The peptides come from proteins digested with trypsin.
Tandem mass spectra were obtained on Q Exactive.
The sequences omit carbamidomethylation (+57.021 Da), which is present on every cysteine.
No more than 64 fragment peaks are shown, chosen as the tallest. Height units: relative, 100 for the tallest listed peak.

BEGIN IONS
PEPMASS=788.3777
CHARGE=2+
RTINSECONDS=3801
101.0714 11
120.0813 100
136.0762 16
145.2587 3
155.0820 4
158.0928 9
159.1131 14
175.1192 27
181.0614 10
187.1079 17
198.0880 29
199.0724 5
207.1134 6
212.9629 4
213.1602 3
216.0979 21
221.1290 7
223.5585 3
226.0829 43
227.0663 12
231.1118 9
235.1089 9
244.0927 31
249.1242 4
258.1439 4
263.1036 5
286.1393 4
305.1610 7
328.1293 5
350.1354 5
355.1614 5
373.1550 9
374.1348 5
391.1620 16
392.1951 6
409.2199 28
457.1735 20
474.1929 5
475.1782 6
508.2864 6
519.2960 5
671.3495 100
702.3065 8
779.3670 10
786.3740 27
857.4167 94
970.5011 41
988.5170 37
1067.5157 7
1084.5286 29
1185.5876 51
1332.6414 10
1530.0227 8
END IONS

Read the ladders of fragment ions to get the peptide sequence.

At charge 2+, a precursor m/z of 788.3777 gives a neutral mass of 1574.741 Da.

Reading from the C-terminal end, the y series starts at water plus a proton (19.018):
y1 175.1192: +156.1014 = R
y3 409.2199: +234.1007 = tentatively A + Y, or F + S, or H + P, order unknown
y4 508.2864: +99.0665 = V
y5 671.3495: +163.0631 = Y
y6 786.3740: +115.0245 = D
y7 857.4167: +71.0427 = A
y8 970.5011: +113.0844 = L/I
y9 1084.5286: +114.0275 = N
y10 1185.5876: +101.0590 = T
y11 1332.6414: +147.0538 = F
Last y ion to whole peptide (MH+): 243.11 = tentatively D + K, or G + W, order unknown

Series: b; read from: N-terminus; start: a proton (1.007):
b2 244.0927: +243.0854 = tentatively D + Q, or E + N, or G + W, order unknown
b3 391.1620: +147.0693 = F

That gives [243.0854 Da]FTNLADYV[234.1007 Da]R; these steps do not settle the rest. Each L may be isoleucine.

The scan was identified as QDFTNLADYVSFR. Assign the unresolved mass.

243.0854 = QD (calculated 243.086)
234.1007 = SF (calculated 234.100)
The peptide's calculated mass is 1574.737 Da.

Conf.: 99%
Identified fragments: [(101.07, "a1"), (120.08, "Imm-F"), (136.08, "Imm-Y"), (158.09, "y1-NH3"), (159.11, "int VS-CO"), (175.12, "y1"), (187.11, "int VS"), (207.11, "int SF-CO"), (216.10, "a2"), (221.13, "int FT-CO"), (226.08, "b2-H2O"), (227.07, "b2-NH3"), (231.11, "int FT-H2O"), (235.11, "int SF"), (244.09, "b2"), (249.12, "int FT"), (263.10, "int DF"), (305.16, "y2-NH3"), (350.14, "int ADY"), (373.16, "b3-H2O"), (374.13, "b3-NH3"), (391.16, "b3"), (392.20, "y3-NH3"), (409.22, "y3"), (474.19, "b4-H2O"), (475.18, "b4-NH3"), (508.29, "y4"), (671.35, "y5"), (702.31, "b6-NH3"), (779.37, "prec-H2O^2"), (786.37, "y6"), (857.42, "y7"), (970.50, "y8"), (1067.52, "y9-NH3"), (1084.53, "y9"), (1185.59, "y10"), (1332.64, "y11")]